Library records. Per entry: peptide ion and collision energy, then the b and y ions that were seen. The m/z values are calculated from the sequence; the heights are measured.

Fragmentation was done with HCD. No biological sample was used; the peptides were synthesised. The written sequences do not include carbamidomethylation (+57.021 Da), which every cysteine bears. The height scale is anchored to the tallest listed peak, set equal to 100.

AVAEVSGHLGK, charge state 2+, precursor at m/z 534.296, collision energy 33
147.113	19	y1
171.113	65	b2
204.134	10	y2
242.150	21	b3
317.218	10	y3
349.203	4	y7 2+
371.193	15	b4
413.725	3	y8 2+
449.243	12	y9 2+
454.277	9	y4
470.261	2	b5
498.777	2	y10 2+
511.299	15	y5
598.331	60	y6
697.399	53	y7
751.373	7	b8
826.442	39	y8
864.457	2	b9
897.479	100	y9
996.547	2	y10

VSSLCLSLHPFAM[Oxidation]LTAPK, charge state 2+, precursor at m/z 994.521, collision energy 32
147.113	20	y1
187.108	3	b2
244.166	100	y2
274.140	4	b3
315.203	18	y3
416.250	7	y4
730.357	7	b13 2+
860.455	5	b8
991.528	43	y9
997.514	35	b9
1128.587	17	y10
1241.635	5	b11
1241.671	5	y11
1744.876	5	b16

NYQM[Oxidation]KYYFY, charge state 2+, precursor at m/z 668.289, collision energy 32
182.081	100	y1
278.114	29	b2
329.150	96	y2
341.155	2	b5 2+
406.172	35	b3
422.687	4	b6 2+
492.213	3	y3
529.736	1	y7 2+
553.208	24	b4
655.276	2	y4
681.302	15	b5
783.371	17	y5
844.366	44	b6
930.407	10	y6
1007.429	25	b7
1058.465	5	y7
1154.498	3	b8

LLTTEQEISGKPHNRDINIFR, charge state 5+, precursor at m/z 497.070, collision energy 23
227.175	15	b2
322.187	1	y2
328.223	3	b3
389.216	2	y6 2+
427.899	3	y10 3+
429.271	1	b4
470.597	1	y11 3+
489.604	10	y12 3+
518.615	100	y13 3+
524.288	2	y8 2+
556.309	68	y14 3+
558.313	6	b5
592.818	7	y9 2+
599.324	39	y15 3+
607.315	1	b16 3+
641.344	20	y10 2+
642.010	8	y16 3+
685.024	23	y17 3+
686.372	6	b6
705.392	1	y11 2+
718.707	11	y18 3+
733.902	2	y12 2+
752.389	2	y19 3+
777.418	6	y13 2+
777.425	6	y6
815.415	6	b7
833.960	1	y14 2+
898.482	1	y15 2+

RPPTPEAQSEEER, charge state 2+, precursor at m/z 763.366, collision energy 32
175.119	59	y1
254.161	14	b2
304.162	100	y2
433.204	23	y3
452.262	18	b4
537.739	11	y9 2+
562.247	5	y4
678.357	20	b6
685.315	81	y12 2+
749.394	11	b7
848.374	29	y7
877.453	17	b8
964.485	15	b9
1074.470	35	y9
1093.527	40	b10
1175.517	5	y10
1222.570	69	b11
1272.570	30	y11
1351.612	37	b12
1369.623	73	y12

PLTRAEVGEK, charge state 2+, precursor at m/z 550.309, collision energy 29
147.113	78	y1
211.144	12	b2
276.155	7	y2
333.177	36	y3
334.690	3	b6 2+
384.224	3	b7 2+
412.735	6	b8 2+
432.245	35	y4
445.241	4	y8 2+
468.293	2	b4
477.256	13	b9 2+
501.783	8	y9 2+
539.330	3	b5
668.373	55	b6
767.441	36	b7
788.426	2	y7
824.462	40	b8
889.474	29	y8
953.505	100	b9
1002.558	17	y9

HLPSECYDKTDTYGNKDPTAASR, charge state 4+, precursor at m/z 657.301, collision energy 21
251.150	48	b2
301.666	3	y6 2+
359.180	2	y7 2+
404.225	1	y4
423.227	1	y8 2+
480.249	2	y9 2+
542.269	4	y15 3+
564.278	3	b5
602.326	18	y6
640.815	5	y12 2+
673.788	3	b11 2+
675.627	32	b17 3+
688.309	3	y18 3+
717.353	9	y7
724.308	3	b6
724.312	3	b12 2+
748.852	3	y14 2+
792.685	100	y21 3+
830.380	9	y22 3+
870.413	2	y16 2+
891.375	4	b15 2+
955.423	2	b16 2+
1002.399	2	b8